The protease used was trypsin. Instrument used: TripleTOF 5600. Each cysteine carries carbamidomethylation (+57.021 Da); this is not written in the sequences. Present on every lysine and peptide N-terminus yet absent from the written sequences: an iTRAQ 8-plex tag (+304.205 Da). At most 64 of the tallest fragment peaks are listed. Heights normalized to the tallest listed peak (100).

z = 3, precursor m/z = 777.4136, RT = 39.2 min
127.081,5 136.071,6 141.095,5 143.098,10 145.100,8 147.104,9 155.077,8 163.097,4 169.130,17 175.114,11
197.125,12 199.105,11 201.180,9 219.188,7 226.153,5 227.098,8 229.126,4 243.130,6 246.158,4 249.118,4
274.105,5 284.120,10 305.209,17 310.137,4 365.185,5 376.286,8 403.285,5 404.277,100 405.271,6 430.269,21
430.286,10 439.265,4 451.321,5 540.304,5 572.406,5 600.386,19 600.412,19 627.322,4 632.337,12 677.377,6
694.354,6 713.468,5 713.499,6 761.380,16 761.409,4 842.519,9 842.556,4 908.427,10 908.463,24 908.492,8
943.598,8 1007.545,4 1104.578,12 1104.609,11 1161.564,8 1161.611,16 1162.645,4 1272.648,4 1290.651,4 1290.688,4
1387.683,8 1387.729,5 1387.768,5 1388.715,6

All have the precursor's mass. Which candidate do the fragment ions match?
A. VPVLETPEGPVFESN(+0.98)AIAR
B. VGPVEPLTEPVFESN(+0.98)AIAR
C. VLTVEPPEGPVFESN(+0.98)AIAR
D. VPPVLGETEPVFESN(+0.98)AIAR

Answer A: VPVLETPEGPVFESN(+0.98)AIAR. The b and y ion matches total 14 for A, 7 for B, 11 for C and 7 for D.

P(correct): 0.95
Explained peaks:
  229.126 y2-NH3
  246.158 y2
  274.105 int SN(+0.98)A
  376.286 a1
  404.277 b1
  430.269 y4
  540.304 int PVLET
  572.406 a3
  600.412 b3
  627.322 int PEGPVF
  632.337 y6
  694.354 y13^2
  713.499 b4
  761.380 y7
  842.519 b5
  908.463 y8
  943.598 b6
  1104.578 y10
  1161.611 y11
  1272.648 y12-H2O
  1290.651 y12
  1387.683 y13